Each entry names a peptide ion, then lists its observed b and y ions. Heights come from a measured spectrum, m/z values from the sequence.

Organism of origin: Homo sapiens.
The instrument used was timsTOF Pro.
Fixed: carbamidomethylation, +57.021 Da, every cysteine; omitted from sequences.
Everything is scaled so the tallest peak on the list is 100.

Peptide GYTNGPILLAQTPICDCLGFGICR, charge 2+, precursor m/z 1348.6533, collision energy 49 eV
652.324|83% <y5>
703.341|62% <b7>
709.345|23% <y6>
816.425|100% <b8>
929.509|73% <b9>
1097.487|94% <y9>
1696.760|46% <y14>

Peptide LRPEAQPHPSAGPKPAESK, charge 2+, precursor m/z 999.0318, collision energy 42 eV
270.192|96% <b2>
496.288|53% <b4>
531.277|18% <y5>
695.383|69% <b6>
792.436|51% <b7>
813.446|100% <y8>
929.495|100% <b8>
1068.568|22% <y11>
1634.876|38% <b16>

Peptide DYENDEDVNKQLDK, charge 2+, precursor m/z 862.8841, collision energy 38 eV
262.140|15% <y2>
279.098|100% <b2>
375.224|83% <y3>
408.140|51% <b3>
503.282|58% <y4>
522.183|65% <b4>
631.377|22% <y5>
637.210|77% <b5>
745.420|56% <y6>
766.253|49% <b6>
844.489|28% <y7>
881.280|12% <b7>
959.516|11% <y8>
1203.585|10% <y10>
1222.486|11% <b10>
1446.671|21% <y12>

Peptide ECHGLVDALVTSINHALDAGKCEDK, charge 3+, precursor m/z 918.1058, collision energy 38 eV
290.081|15% <b2>
391.182|82% <y3>
427.139|100% <b3>
484.161|56% <b4>
498.234|77% <b9 2+>
547.769|69% <b10 2+>
597.245|31% <b5>
622.290|13% <y11 2+>
679.308|44% <y5>
679.312|14% <y12 2+>
696.313|63% <b6>
779.370|83% <y14 2+>
807.367|46% <y7>
859.420|59% <b16 2+>
973.475|11% <b18 2+>
1037.505|44% <b20 2+>
1101.552|29% <b21 2+>
1163.589|11% <y22 2+>

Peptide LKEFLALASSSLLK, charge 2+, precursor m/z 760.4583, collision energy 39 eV
242.186|60% <b2>
260.197|46% <y2>
371.229|62% <b3>
373.281|14% <y3>
460.313|61% <y4>
518.297|88% <b4>
547.345|40% <y5>
631.381|48% <b5>
634.377|44% <y6>
702.419|66% <b6>
705.414|93% <y7>
815.503|34% <b7>
818.498|41% <y8>
886.540|31% <b8>
889.535|100% <y9>
973.572|22% <b9>
1002.619|31% <y10>
1060.604|6% <b10>
1147.636|20% <b11>
1149.688|22% <y11>
1278.730|26% <y12>

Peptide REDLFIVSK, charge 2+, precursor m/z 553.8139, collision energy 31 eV
234.145|36% <y2>
286.151|12% <b2>
333.213|21% <y3>
401.178|43% <b3>
446.297|36% <y4>
514.262|98% <b4>
593.366|36% <y5>
661.330|100% <b5>
706.450|22% <y6>
774.414|97% <b6>
821.477|18% <y7>
873.483|52% <b7>
960.515|21% <b8>